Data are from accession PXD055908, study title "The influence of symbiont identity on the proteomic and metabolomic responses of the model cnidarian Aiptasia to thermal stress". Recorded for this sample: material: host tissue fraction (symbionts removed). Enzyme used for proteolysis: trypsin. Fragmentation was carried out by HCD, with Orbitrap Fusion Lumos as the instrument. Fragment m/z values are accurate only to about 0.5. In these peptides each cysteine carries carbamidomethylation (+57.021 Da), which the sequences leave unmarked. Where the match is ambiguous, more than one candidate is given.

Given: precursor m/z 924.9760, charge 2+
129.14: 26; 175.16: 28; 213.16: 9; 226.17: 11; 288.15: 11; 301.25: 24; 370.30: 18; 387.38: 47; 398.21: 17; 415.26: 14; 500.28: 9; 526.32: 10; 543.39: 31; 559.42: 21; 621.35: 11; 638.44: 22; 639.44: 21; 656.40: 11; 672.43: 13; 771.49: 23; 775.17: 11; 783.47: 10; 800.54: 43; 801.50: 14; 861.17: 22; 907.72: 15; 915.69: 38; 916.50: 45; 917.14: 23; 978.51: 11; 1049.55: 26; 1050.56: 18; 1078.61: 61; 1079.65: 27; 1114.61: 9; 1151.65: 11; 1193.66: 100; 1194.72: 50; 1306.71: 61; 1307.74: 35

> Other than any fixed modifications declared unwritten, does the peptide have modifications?
None.

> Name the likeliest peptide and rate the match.
KGDNKIDYDQIGDVLR
Match probability: 0.99

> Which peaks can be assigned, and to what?
175.16 y1
288.15 y2
301.25 b3
370.30 y3-NH3
387.38 y3
398.21 b4-NH3
415.26 b4
526.32 b5-NH3
543.39 b5
559.42 y5
638.44 b6-H2O
656.40 b6
672.43 y6
771.49 b7
775.17 y13++
783.47 y7-NH3
800.54 y7
801.50 y7 13C
861.17 y15++
915.69 y8
1049.55 b9
1050.56 b9 13C
1078.61 y9
1079.65 y9 13C
1193.66 y10
1194.72 y10 13C
1306.71 y11
1307.74 y11 13C

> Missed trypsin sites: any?
2 left uncut: after K1 and K5.

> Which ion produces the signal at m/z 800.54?
The ion y7 gives the peak at m/z 800.54; it corresponds to the last 7 residues (QIGDVLR), charge 1+.